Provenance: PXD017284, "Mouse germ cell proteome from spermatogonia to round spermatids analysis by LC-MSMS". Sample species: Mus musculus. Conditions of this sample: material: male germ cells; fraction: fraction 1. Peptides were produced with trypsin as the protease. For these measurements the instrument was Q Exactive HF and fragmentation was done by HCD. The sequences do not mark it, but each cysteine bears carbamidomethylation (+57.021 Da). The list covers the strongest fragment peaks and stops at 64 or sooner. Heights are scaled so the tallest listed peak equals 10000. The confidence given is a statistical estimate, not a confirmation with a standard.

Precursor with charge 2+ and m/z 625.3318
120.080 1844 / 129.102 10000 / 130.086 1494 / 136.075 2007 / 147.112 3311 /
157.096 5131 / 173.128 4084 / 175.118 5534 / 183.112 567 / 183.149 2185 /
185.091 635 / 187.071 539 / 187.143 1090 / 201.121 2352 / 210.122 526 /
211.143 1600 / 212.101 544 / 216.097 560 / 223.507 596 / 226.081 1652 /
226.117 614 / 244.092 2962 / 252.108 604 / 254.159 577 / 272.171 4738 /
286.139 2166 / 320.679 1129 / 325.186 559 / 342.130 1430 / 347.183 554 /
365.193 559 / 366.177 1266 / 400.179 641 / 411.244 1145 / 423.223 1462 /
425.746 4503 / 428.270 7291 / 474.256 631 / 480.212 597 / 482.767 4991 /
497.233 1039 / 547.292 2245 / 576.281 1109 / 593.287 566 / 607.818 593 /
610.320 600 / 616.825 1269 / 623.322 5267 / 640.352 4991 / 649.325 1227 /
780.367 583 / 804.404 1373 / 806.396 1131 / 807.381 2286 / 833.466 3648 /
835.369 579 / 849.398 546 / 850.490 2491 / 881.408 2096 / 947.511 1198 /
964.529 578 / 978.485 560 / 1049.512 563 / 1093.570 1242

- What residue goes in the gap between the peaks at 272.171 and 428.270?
  Measured gap 156.099 versus residue mass 156.101: a match to arginine (R).

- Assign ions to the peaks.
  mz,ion
129.102,a2
157.096,b2
175.118,y1
183.149,int(PL-CO)
211.143,int(PL)
212.101,int(NP)
216.097,int(EN-CO)
226.081,int(EN-H2O)
244.092,int(EN)
254.159,y2-H2O
272.171,y2
286.139,b3
320.679,y5++
325.186,int(NPL)
400.179,b4
411.244,y3-NH3
423.223,int(PLPD)
425.746,y7++
428.270,y3
474.256,y8-NH3++
480.212,b5-NH3
482.767,y8++
497.233,b5
547.292,y9++
593.287,b6-NH3
610.320,b6
616.825,p-NH3++
623.322,y5-NH3
640.352,y5
833.466,y7-NH3
850.490,y7
947.511,y8-NH3
964.529,y8
978.485,b9
1093.570,y9

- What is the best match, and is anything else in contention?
    GVENPLPDRPR, confident

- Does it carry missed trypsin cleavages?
  None were missed.

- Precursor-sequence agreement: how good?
  The calculated m/z equals 625.3360; accordingly, the error equals -6.7 ppm.

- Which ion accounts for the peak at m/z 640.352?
  That's y5 at m/z 640.352, in other words the last 5 residues (PDRPR), charge 1+.

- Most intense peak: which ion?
  It is a2 at m/z 129.102: the first 2 residues (GV), charge 1+, minus CO.